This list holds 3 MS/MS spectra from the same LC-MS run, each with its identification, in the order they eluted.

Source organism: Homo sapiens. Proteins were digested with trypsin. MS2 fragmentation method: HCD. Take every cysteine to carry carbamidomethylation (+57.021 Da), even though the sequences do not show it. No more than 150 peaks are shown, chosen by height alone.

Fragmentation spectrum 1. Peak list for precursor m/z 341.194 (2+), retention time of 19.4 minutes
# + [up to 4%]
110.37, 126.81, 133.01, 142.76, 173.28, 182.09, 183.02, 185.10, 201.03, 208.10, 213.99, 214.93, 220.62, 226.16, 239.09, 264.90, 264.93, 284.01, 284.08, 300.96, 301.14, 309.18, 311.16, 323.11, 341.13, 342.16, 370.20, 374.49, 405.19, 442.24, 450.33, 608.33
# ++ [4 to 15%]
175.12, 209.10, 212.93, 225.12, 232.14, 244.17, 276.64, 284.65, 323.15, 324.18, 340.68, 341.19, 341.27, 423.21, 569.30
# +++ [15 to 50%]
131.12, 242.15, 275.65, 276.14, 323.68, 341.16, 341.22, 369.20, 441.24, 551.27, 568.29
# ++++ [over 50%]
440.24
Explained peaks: 175.12: y1+; 209.10: int AH; 220.62: y4++; 225.12: b2-NH3+; 232.14: y2+; 242.15: b2+; 276.14: y5-NH3++; 276.64: y5-NH3++ M+1; 284.65: y5++; 369.20: y3+; 370.20: y3+ M+1; 423.21: y4-NH3+; 440.24: y4+; 441.24: y4+ M+1; 442.24: y4+ M+2; 551.27: y5-NH3+; 568.29: y5+; 569.30: y5+ M+1
Possible identities:
1. LQAHGR (confidence 99%)
Intensity explained: 57%
Observed mass: 680.373 Da

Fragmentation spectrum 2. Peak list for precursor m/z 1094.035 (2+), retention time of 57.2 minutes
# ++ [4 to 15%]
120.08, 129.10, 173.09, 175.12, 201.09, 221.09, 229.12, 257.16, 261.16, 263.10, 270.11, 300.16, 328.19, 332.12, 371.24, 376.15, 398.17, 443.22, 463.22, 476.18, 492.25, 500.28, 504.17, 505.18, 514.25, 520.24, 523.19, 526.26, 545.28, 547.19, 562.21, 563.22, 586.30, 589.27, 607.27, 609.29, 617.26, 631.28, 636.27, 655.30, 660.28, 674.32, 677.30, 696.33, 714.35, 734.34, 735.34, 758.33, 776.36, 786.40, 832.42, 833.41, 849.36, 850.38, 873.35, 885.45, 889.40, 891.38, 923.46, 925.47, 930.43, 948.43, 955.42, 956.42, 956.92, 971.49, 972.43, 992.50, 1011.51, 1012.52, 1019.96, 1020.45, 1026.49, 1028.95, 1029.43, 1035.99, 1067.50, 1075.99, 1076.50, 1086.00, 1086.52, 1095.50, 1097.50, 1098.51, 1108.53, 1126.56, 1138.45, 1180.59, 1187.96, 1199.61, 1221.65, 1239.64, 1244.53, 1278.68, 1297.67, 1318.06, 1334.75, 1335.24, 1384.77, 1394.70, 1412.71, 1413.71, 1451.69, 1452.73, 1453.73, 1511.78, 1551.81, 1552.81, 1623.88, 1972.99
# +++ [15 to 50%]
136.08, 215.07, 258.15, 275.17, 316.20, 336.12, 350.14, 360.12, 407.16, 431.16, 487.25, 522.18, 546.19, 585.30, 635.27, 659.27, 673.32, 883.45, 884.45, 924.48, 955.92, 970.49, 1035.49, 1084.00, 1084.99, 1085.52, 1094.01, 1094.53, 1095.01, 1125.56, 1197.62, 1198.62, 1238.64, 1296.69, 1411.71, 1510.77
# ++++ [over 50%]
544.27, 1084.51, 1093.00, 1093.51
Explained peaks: 129.10: y1-H2O+; 136.08: imm(Y); 215.07: b2+; 221.09: int GY; 229.12: int DI; 257.16: y2-H2O+; 258.15: y2-NH3+; 270.11: int GPD; 275.17: y2+; 300.16: int ADI; 328.19: int DIV; 350.14: a3+; 360.12: b3-H2O+; 398.17: int GPDQ; 407.16: int GYAD; 431.16: b4-H2O+; 443.22: int DIVD; 463.22: int YADI; 487.25: y4+; 526.26: y5-H2O+; 544.27: y5+; 545.28: y5+ M+1; 546.19: b5-H2O+; 547.19: b5-H2O+ M+1; 609.29: int PLEGPD; 655.30: y6-H2O+; 659.27: b6-H2O+; 660.28: b6-H2O+ M+1; 673.32: y6+; 674.32: y6+ M+1; 758.33: b7-H2O+; 776.36: b7+; 786.40: y7+; 873.35: b8-H2O+; 883.45: y8+; 884.45: y8+ M+1; 885.45: y8+ M+2; 891.38: b8+; 970.49: y9+; 971.49: y9+ M+1; 972.43: b9-H2O+; 1067.50: y10-NH3+; 1180.59: y11-NH3+; 1197.62: y11+; 1198.62: y11+ M+1; 1199.61: y11+ M+2; 1278.68: y12-H2O+; 1296.69: y12+; 1394.70: y13-NH3+; 1411.71: y13+; 1412.71: y13+ M+1; 1413.71: y13+ M+2; 1510.77: y14+; 1511.78: y14+ M+1; 1623.88: y15+; 1972.99: y18+
Possible identities:
1. [Acetyl]-DGYADIVDVLNSPLEGPDQK (confidence 99%)
Intensity explained: 43%
Observed mass: 2186.055 Da

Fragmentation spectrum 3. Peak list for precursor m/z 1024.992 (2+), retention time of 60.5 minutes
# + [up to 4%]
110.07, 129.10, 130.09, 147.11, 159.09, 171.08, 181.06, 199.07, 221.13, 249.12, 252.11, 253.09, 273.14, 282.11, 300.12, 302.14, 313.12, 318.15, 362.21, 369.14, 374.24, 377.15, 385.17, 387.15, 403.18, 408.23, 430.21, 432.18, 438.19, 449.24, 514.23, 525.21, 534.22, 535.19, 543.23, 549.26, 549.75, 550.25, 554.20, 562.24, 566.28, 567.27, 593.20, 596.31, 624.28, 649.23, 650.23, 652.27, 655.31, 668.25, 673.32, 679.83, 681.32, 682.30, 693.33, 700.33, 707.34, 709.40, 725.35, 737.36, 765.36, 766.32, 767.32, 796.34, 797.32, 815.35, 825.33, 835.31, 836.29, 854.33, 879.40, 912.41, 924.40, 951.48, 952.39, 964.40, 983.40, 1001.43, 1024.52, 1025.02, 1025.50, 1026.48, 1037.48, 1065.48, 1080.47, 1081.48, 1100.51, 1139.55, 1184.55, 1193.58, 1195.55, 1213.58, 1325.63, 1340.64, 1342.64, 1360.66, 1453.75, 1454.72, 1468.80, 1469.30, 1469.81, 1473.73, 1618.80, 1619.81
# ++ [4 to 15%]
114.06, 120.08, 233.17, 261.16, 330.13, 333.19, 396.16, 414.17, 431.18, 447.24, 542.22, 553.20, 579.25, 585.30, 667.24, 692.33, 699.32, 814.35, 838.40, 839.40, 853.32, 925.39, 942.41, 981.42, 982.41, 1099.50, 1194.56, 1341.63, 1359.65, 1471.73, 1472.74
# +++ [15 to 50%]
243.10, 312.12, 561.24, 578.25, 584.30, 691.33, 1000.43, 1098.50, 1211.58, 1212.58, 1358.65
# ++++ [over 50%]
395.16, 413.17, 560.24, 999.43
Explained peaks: 110.07: imm(H); 114.06: b1+; 120.08: imm(F); 129.10: y1-H2O+; 130.09: y1-NH3+; 147.11: y1+; 159.09: imm(W); 221.13: int TF-CO; 233.17: int FL-CO; 243.10: b2+; 249.12: int TF; 252.11: int HN; 253.09: int DH; 261.16: int FL; 302.14: a3+; 312.12: b3-H2O+; 313.12: b3-H2O+ M+1; 330.13: b3+; 333.19: y2+; 362.21: int TFL; 374.24: int LFL; 403.18: a4+; 408.23: int FLF; 413.17: b4-H2O+; 414.17: b4-H2O+ M+1; 430.21: y3-NH3+; 431.18: b4+; 432.18: b4+ M+1; 438.19: int HNW; 447.24: y3+; 449.24: int STFL; 549.75: y9++; 550.25: a5+; 560.24: b5-H2O+; 561.24: b5-H2O+ M+1; 562.24: b5-H2O+ M+2; 566.28: y4-H2O+; 567.27: y4-NH3+; 578.25: b5+; 579.25: b5+ M+1; 584.30: y4+; 585.30: y4+ M+1; 673.32: b6-H2O+; 679.83: y11++; 681.32: y5-H2O+; 682.30: y5-NH3+; 691.33: b6+; 692.33: b6+ M+1; 693.33: b6+ M+2; 699.32: y5+; 700.33: y5+ M+1; 796.34: y6-H2O+; 797.32: y6-NH3+; 814.35: y6+; 815.35: y6+ M+1; 838.40: b7+; 839.40: b7+ M+1; 924.40: y7-H2O+; 925.39: y7-NH3+; 942.41: y7+; 951.48: b8+; 981.42: y8-H2O+; 982.41: y8-NH3+; 983.40: y8-NH3+ M+1; 999.43: y8+; 1000.43: y8+ M+1; 1001.43: y8+ M+2; 1081.48: y9-NH3+; 1098.50: y9+; 1099.50: y9+ M+1; 1100.51: y9+ M+2; 1193.58: y10-H2O+; 1194.56: y10-NH3+; 1211.58: y10+; 1212.58: y10+ M+1; 1213.58: y10+ M+2; 1340.64: y11-H2O+; 1341.63: y11-NH3+; 1342.64: y11-NH3+ M+1; 1358.65: y11+; 1359.65: y11+ M+1; 1360.66: y11+ M+2; 1454.72: y12-NH3+; 1471.73: y12+; 1472.74: y12+ M+1; 1473.73: y12+ M+2; 1618.80: y13+; 1619.81: y13+ M+1
Possible identities:
1. [Acetyl]-AESTFLFLVGQDDHNWK (confidence 99%)
Intensity explained: 80%
Observed mass: 2047.969 Da